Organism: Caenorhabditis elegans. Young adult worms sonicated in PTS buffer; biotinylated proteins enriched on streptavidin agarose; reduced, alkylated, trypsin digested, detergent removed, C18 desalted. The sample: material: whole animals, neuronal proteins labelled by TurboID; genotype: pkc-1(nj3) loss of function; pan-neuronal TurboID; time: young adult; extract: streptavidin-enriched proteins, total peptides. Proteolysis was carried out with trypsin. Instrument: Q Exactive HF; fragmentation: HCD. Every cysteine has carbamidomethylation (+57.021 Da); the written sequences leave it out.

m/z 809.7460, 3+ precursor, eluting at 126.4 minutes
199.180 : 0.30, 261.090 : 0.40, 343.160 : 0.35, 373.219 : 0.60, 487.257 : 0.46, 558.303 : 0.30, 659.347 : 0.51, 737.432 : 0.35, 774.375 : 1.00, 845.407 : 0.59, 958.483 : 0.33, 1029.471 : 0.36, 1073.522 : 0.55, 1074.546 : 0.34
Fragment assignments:
- y3+, 373.219
- y4+, 487.257
- y5+, 558.303
- y6+, 659.347
- y7+, 774.375
- y8+, 845.407
- y9+, 958.483
- y10+, 1073.522
- b2+, 261.090
- b9+, 1029.471
Possible sequences:
1. EMIGDQQQVVIIDLADTANPTR (confidence 90%)
Molecular formula: C102H171N29O37S; Mass error: +2.1 ppm; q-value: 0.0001; Protein's organism: Caenorhabditis elegans; Precursor neutral mass: 2426.216 Da